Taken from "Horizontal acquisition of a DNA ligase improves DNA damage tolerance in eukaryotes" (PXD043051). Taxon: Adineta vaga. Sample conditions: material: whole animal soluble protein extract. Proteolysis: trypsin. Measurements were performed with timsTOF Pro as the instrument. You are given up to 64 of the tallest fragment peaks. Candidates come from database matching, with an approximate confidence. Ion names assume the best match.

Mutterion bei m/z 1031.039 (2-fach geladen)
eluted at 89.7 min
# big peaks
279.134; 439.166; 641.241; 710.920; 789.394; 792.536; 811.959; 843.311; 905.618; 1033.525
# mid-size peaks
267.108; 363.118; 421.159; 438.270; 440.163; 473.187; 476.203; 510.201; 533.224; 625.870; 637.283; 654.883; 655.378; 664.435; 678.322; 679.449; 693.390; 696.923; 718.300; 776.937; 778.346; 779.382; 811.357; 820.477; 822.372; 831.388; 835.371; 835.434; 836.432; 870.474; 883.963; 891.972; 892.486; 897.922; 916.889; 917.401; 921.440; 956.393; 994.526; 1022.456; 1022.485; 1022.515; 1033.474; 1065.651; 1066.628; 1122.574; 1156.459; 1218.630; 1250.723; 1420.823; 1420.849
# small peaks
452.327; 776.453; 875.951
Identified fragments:
- 279.134: y2
- 439.166: y3
- 510.201: y4
- 641.241: y5
- 811.357: y7
- 1156.459: y10
- 452.327: b4
- 679.449: b6
- 792.536: b7
- 905.618: b8
- 1065.651: b9
- 1250.723: b11
- 625.870: b11++
- 1420.823: b13
- 710.920: b13++
- 811.959: b15++
- 891.972: b16++
- 1022.515: p-NH3++
- 363.118: internal MAC[+57.0215]
- 438.270: internal LPIN
- 476.203: internal IMAC[+57.0215]
- 664.435: internal PINILI
Rank 1: KLPINILIC[+57.0215]NAGIMAC[+57.0215]PY (0.99)
Modified residues: carbamidomethylation on C9 and carbamidomethylation on C16 | Calculated monoisotopic mass: 2060.0621 Da | Explained intensity: 49% | Bond coverage: 10 of 17 | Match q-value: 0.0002 | Neutral mass: 2060.063 Da | Cleavage: one end was not made by the enzyme | Stretches of unproven order: K1-I4, N5-I6, N10-A11, G12-I13, P17-Y18